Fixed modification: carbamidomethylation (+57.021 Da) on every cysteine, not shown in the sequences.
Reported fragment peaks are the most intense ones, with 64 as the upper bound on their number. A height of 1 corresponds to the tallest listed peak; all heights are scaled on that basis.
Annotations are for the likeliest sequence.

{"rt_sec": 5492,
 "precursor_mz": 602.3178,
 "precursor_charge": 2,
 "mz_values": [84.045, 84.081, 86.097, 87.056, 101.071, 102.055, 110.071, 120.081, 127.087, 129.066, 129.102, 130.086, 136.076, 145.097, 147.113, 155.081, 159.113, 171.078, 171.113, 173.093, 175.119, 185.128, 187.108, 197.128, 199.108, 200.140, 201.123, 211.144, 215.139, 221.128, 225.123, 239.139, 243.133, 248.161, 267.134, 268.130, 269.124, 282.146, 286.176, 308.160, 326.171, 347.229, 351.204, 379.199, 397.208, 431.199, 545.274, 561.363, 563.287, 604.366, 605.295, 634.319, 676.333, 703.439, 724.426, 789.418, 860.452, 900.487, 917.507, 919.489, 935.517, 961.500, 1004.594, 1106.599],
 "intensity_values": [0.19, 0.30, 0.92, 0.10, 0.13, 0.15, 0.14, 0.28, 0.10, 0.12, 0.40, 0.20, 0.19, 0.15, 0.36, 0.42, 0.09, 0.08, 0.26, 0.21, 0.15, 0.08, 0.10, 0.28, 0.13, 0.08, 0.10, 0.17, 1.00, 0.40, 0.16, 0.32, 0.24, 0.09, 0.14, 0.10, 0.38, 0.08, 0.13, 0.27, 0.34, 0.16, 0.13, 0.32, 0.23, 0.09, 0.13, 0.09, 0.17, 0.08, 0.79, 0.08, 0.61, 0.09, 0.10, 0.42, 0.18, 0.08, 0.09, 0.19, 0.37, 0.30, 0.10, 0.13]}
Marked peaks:
147.113	y1 +K
347.229	y3 +SL
561.363	y5 +TL
724.426	y6 +Y
935.517	y8 +PN
155.081	b2 +PG
269.124	b3 +N
129.102	y1-H2O
130.086	y1-NH3
917.507	y8-H2O
127.087	a2
676.333	internal PNYTLS
84.081	imm(K-NH3)
86.097	imm(L/I)
87.056	imm(N)
136.076	imm(Y)
Candidate: PGNPNYTLSLK, highly likely
Modifications: none
Molecular formula: C54H86N14O17
Precursor mass error: -7.0 ppm
Matched intensity: 33%
Bonds covered: 6 of 10
Protein: AP-2 complex subunit beta (Ap2b1, Q9DBG3)
Species: Mus musculus
Peptide ends: one end was not made by the enzyme

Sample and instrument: Species: Mus musculus. Conditions of this sample: material: whole brain lysate immunoprecipitate; treatment: anti-Gαo IP, GDP; dose: 100 µM nucleotide; extract: gel plug in-gel tryptic digest. Enzymatic digestion was performed using trypsin. MS2 spectra: HCD, acquired on Q Exactive Plus.